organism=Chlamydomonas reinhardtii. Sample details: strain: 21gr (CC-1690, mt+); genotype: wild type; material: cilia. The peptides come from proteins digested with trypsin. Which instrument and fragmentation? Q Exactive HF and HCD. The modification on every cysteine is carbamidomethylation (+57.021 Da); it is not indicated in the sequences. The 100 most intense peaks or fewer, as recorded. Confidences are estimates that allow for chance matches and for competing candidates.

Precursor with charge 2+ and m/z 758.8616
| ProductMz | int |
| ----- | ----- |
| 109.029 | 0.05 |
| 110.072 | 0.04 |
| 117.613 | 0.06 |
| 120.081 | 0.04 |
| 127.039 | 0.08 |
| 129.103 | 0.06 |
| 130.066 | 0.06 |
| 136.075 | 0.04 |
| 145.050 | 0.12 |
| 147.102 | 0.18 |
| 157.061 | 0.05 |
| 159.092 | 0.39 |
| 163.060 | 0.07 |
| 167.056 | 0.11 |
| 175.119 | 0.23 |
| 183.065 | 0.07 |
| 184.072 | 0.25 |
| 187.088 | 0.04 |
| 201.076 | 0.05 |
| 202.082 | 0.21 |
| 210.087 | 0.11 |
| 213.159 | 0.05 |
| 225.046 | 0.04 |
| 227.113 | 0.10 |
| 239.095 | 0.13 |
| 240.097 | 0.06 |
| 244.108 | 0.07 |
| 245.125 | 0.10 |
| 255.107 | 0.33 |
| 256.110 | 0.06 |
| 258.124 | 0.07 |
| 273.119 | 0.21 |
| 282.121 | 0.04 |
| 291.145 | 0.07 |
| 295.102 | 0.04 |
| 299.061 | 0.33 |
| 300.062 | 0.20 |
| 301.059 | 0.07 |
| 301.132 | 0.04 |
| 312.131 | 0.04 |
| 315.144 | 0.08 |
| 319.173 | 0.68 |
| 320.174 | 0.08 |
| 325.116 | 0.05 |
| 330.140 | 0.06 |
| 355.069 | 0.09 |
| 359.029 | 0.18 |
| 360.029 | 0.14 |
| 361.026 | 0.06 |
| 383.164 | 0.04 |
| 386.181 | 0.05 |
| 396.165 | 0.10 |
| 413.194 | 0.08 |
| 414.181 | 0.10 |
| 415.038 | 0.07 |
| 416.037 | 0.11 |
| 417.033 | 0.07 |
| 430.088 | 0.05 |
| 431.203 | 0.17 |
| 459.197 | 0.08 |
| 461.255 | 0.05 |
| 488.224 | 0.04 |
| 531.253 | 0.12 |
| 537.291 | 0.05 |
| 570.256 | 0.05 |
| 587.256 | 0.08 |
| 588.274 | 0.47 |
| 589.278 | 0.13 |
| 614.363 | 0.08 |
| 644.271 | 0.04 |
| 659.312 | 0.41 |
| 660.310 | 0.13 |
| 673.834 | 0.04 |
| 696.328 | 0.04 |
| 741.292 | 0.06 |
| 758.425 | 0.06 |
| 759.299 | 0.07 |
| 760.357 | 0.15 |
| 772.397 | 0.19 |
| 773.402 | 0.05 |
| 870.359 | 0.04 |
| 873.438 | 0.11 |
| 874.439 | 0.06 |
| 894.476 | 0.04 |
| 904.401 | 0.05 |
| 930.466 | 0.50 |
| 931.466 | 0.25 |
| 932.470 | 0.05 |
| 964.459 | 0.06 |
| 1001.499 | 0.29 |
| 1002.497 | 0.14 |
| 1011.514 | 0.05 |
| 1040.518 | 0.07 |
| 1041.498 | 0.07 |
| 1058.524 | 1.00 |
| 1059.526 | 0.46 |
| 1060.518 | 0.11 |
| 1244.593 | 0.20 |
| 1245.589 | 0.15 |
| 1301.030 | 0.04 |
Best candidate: GGSAWGAGTLAGPDGSR, probability 99%
Mods: none
Precursor mass error: +1.3 ppm
Share of listed intensity explained: 63%
Backbone bonds with an ion: 12 of 16
Source protein: NAD(P)H dehydrogenase (quinone) (CHLRE_10g456100v5, Q19VH5)
Observed mass: 1515.709 Da
Assigned peaks: 159.092 (imm(W)); 175.119 (y1); 184.072 (b3-18); 202.082 (b3); 244.108 (int. WG); 245.125 (y2-17); 255.107 (b4-18); 256.110 (b4-18 iso1); 258.124 (int. AW); 273.119 (b4); 315.144 (int. AWG); 319.173 (y3); 320.174 (y3 iso1); 386.181 (int. AWGA); 431.203 (a5); 459.197 (b5); 531.253 (y5); 570.256 (y6-18); 587.256 (b7); 588.274 (y6); 589.278 (y6 iso1); 644.271 (b8); 659.312 (y7); 660.310 (y7 iso1); 772.397 (y8); 773.402 (y8 iso1); 873.438 (y9); 874.439 (y9 iso1); 930.466 (y10); 931.466 (y10 iso1); 932.470 (y10 iso2); 1001.499 (y11); 1002.497 (y11 iso1); 1040.518 (y12-18); 1041.498 (y12-17); 1058.524 (y12); 1059.526 (y12 iso1); 1244.593 (y13); 1245.589 (y13 iso1)